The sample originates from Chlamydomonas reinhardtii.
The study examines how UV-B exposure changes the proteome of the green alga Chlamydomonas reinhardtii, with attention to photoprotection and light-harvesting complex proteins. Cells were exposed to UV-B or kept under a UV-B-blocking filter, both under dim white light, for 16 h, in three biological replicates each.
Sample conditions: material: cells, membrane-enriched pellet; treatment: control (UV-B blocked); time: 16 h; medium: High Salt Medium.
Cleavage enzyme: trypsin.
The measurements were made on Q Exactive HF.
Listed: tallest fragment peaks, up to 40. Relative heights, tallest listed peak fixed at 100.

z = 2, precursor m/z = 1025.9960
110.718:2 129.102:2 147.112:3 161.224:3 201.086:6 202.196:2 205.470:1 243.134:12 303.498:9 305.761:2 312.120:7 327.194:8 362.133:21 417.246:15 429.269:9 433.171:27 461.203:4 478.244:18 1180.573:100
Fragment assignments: y1-H2O at 129.102; y1 at 147.112; internal EA at 201.086; b2 at 243.134; y4 at 417.246; y11 at 1180.573
Putative peptide: LEEAEDLASDFATLEAAQK (weak)
Observed mass: 2049.977 Da